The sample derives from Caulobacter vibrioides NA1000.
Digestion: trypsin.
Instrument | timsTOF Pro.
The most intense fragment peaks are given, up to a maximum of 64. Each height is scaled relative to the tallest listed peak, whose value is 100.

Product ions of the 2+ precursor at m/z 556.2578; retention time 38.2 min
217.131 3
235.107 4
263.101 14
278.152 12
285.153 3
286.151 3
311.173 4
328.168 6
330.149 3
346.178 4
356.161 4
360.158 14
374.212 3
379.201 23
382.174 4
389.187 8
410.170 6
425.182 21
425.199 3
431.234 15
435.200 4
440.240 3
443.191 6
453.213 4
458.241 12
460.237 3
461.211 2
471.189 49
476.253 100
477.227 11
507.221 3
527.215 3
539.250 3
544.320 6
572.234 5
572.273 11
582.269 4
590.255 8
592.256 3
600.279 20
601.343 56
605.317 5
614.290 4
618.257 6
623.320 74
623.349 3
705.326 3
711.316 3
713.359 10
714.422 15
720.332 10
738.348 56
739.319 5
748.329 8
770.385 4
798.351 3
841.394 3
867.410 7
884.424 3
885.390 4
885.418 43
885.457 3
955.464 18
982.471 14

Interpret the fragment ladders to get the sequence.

In neutral form, the 2+ precursor at m/z 556.2578 has a mass of 1110.501 Da.

y ladder, read from the C-terminal end, beginning with water plus a proton (19.018):
y2 278.152: +259.134 = tentatively K + M, order unknown
y3 379.201: +101.049 = T
y4 476.253: +97.052 = P
y5 623.320: +147.067 = F
y6 738.348: +115.028 = D
y7 885.418: +147.070 = F
y8 982.471: +97.053 = P
Delta mass, final y ion to intact peptide (MH+): 129.04 = E

These singly charged ions give only part of the sequence: EPFDFPT[259.134 Da].

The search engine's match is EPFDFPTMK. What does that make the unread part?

259.134: MK, 259.135 by calculation
The peptide's calculated mass is 1110.506 Da.

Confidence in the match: 0.99
Annotated peaks: y4 (476.253), y5 (623.320), y6 (738.348), b4-H2O (471.189), y7 (885.418), y3 (379.201), internal FD (263.101), y8 (982.471), internal PFD (360.158), y2 (278.152), y4-H2O (458.241), y6-H2O (720.332), y7-H2O (867.410), b5-H2O (618.257), internal FDF (410.170), y5-H2O (605.317), internal FD-CO (235.107), b3-H2O (356.161), a3 (346.178), internal PTM (330.149), internal PFDF (507.221), internal PFDFPT (705.326)
Likely interfering peptide: HDVTFIGNAIGLGAAGR [z=3] - y4 (374.212), y5 (431.234), y6 (544.320), b5 (600.279), y7 (601.343), b6 (713.359), y8 (714.422), b7 (770.385), b8 (884.424), b9 (955.464)